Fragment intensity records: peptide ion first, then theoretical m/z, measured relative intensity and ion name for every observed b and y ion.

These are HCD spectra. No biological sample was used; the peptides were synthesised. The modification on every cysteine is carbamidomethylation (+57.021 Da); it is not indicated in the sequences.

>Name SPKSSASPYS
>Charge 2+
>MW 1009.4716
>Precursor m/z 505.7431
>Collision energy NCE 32
# mz,norm. int. (%),Annotation
106.050,6,y1
185.092,7,b2
269.113,8,y2
313.187,2,b3
323.164,3,b7(2+)
366.166,22,y3
371.690,23,b8(2+)
400.219,5,b4
558.288,17,b6
645.320,100,b7
905.436,2,b9
END

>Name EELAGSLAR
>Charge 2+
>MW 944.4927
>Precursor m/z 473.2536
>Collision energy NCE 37
# mz,norm. int. (%),Annotation
175.119,35,y1
246.156,12,y2
259.092,30,b2
359.240,7,y3
372.177,2,b3
446.272,14,y4
503.294,91,y5
574.331,100,y6
687.415,47,y7
816.457,3,y8
END

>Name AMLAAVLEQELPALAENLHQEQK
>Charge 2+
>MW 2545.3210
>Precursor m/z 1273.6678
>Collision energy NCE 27
# mz,norm. int. (%),Annotation
275.171,7,y2
316.169,7,b3
387.206,10,b4
404.214,7,y3
458.243,23,b5
532.273,10,y4
557.312,37,b6
669.331,13,y5
670.396,17,b7
782.416,3,y6
799.438,20,b8
896.458,7,y7
927.497,13,b9
1025.501,7,y8
1045.050,3,y18(2+)
1056.539,43,b10
1080.568,7,y19(2+)
1096.538,20,y9
1116.087,3,y20(2+)
1169.623,20,b11
1209.622,10,y10
1280.659,7,y11
1377.712,100,y12
1490.796,20,y13
1619.839,13,y14
1747.897,10,y15
1876.940,10,y16
1990.024,10,y17
END

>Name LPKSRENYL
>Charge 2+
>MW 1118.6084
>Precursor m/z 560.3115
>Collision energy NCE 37
# mz,norm. int. (%),Annotation
132.102,11,y1
211.144,6,b2
295.165,8,y2
413.233,2,b7(2+)
455.243,13,y7(2+)
494.764,8,b8(2+)
503.769,61,y8(2+)
694.352,6,y5
781.384,90,y6
825.458,7,b7
909.479,100,y7
988.521,3,b8
1006.532,64,y8
END

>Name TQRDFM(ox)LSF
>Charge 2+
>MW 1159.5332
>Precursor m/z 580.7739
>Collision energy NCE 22
# mz,norm. int. (%),Annotation
166.086,30,y1
230.114,6,b2
253.118,72,y2
366.202,9,y3
386.215,4,b3
398.176,32,b6(2+)
454.718,46,b7(2+)
498.234,100,b8(2+)
501.242,3,b4
513.238,3,y4
648.310,7,b5
795.345,32,b6
908.429,55,b7
931.434,7,y7
995.461,20,b8
END

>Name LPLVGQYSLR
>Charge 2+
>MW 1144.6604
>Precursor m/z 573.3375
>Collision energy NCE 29
# mz,norm. int. (%),Annotation
175.119,3,y1
211.144,43,b2
324.228,17,b3
375.235,3,y3
423.297,8,b4
468.269,2,y8(2+)
516.795,100,y9(2+)
538.298,7,y4
666.357,7,y5
723.378,72,y6
822.447,56,y7
935.531,40,y8
1032.584,10,y9
END

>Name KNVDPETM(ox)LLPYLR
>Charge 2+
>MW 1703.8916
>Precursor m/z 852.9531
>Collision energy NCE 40
# mz,norm. int. (%),Annotation
175.119,66,y1
243.145,32,b2
288.203,12,y2
342.214,34,b3
451.266,7,y3
457.241,56,b4
548.319,100,y4
661.403,27,y5
683.336,5,b6
774.487,24,y6
921.523,5,y7
1022.570,7,y8
1151.613,2,y9
1248.666,20,y10
1363.693,5,y11
END

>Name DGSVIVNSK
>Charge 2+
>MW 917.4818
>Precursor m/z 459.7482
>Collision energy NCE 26
# mz,norm. int. (%),Annotation
147.113,2,y1
173.056,15,b2
234.145,7,y2
260.088,20,b3
280.674,2,y5(2+)
330.208,2,y6(2+)
348.188,18,y3
359.156,8,b4
373.724,2,y7(2+)
447.256,46,y4
472.240,5,b5
560.340,100,y5
659.409,25,y6
746.441,16,y7
803.462,4,y8
END

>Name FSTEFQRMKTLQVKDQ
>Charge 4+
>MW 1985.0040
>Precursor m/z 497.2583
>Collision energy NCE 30
# mz,norm. int. (%),Annotation
147.076,17,y1
235.108,13,b2
262.103,11,y2
309.166,1,y5(2+)
365.708,2,y6(2+)
390.198,12,y3
416.232,2,y7(2+)
480.280,1,y8(2+)
489.267,16,y4
507.945,8,y12(3+)
550.959,14,y13(3+)
584.642,63,y14(3+)
613.652,100,y15(3+)
613.986,97,b15(3+)
617.325,18,y5
623.850,4,y10(2+)
687.880,6,y11(2+)
730.409,7,y6
761.414,19,y12(2+)
825.935,12,y13(2+)
831.457,8,y7
END

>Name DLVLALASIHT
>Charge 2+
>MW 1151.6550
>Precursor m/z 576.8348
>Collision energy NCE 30
# mz,norm. int. (%),Annotation
120.066,7,y1
229.118,100,b2
257.124,40,y2
328.187,72,b3
370.208,5,y3
413.245,7,y8(2+)
441.271,16,b4
457.241,18,y4
512.308,16,b5
528.278,31,y5
625.392,4,b6
641.362,34,y6
712.399,65,y7
825.483,59,y8
924.551,14,y9
END

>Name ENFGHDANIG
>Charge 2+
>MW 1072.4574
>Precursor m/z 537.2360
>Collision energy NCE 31
# mz,norm. int. (%),Annotation
189.123,34,y2
244.093,14,b2
303.166,1,y3
342.159,1,y7(2+)
386.156,2,b7(2+)
391.161,1,b3
443.178,13,b8(2+)
499.720,3,b9(2+)
585.242,5,b5
700.269,5,b6
771.306,14,b7
830.379,6,y8
885.349,100,b8
END

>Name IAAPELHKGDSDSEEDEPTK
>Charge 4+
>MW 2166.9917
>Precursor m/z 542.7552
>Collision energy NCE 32
# mz,norm. int. (%),Annotation
147.113,19,y1
173.110,2,y3(2+)
185.128,89,b2
248.160,14,y2
256.166,20,b3
345.213,100,y3
359.666,1,y6(2+)
412.207,2,b12(3+)
441.218,2,b13(3+)
467.704,3,y8(2+)
474.256,31,y4
482.261,4,b5
562.920,1,y15(3+)
589.283,76,y5
605.934,1,y16(3+)
617.807,12,b12(2+)
638.285,80,y17(3+)
661.323,5,b13(2+)
661.964,16,y18(3+)
685.643,5,y19(3+)
718.325,93,y6
718.805,4,y13(2+)
725.844,5,b14(2+)
732.404,1,b7
787.334,11,y14(2+)
843.876,11,y15(2+)
847.368,23,y7
847.879,3,b16(2+)
908.398,10,y16(2+)
912.400,1,b17(2+)
934.400,14,y8
956.924,15,y17(2+)
1136.459,2,y10
1308.507,3,y12
END